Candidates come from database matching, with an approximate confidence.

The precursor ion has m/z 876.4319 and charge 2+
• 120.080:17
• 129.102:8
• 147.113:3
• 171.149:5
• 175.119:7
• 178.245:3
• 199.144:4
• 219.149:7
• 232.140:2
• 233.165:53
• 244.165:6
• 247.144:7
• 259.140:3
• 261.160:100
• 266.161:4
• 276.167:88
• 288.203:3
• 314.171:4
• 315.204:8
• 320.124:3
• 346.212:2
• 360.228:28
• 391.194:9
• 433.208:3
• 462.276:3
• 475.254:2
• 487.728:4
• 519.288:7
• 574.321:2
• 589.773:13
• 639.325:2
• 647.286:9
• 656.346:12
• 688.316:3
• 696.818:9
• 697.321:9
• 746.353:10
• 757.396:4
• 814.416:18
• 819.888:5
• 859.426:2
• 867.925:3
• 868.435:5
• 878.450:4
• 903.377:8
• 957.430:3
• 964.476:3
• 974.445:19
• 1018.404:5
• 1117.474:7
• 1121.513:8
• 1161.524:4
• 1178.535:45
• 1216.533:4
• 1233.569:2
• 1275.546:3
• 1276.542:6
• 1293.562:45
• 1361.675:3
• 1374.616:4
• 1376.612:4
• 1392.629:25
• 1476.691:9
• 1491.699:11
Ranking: {"LFVVDGFC(cam)GTHKDTR": "99%"}
Modifications: carbamidomethylation on C8 | Molecular formula: C77H118N22O23S | Share of listed intensity explained: 87% | Backbone bonds with an ion: 14 of 14 | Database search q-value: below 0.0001
Interpreted peaks: b2 (261.16), y2 (276.17), a2 (233.17), y10 (1178.54), y11 (1293.56), b3 (360.23), y12 (1392.63), y8 (974.45), y7 (814.42), immonium F (120.08), y10^2 (589.77), y5 (656.35), y13 (1491.70), y13^2 (746.35), y12^2 13C (697.32), y11^2 (647.29), y3 (391.19), y12^2 (696.82), b13 (1476.69), y9 (1121.51), y4 (519.29), int FV-CO (219.15), y1 (175.12), int FV (247.14), y11-NH3 (1276.54), int VV-CO (171.15), y14^2 (819.89), y6 (757.40), int HK (266.16), y8^2 (487.73), int VV (199.14), y12-H2O (1374.62), int VVD (314.17), y2-NH3 (259.14), int DGF (320.12), b12 (1361.68), y11-H2O (1275.55), y5-NH3 (639.33), b11 (1233.57), int FVV (346.21), b5 (574.32)

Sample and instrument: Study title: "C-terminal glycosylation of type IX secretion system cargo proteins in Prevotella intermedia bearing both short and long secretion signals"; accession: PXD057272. The biological source of the sample is Prevotella intermedia ATCC 25611 = DSM 20706. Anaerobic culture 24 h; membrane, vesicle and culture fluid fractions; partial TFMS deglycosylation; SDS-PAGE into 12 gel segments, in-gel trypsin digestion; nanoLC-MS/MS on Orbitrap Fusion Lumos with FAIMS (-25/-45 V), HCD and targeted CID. Recorded for this sample: strain: ATCC 25611; medium: brain-heart infusion and tryptic soy broth with hemin, vitamin K and cysteine; time: 24 h growth. The proteins had been digested by trypsin. The instrument in this experiment was Orbitrap Fusion Lumos.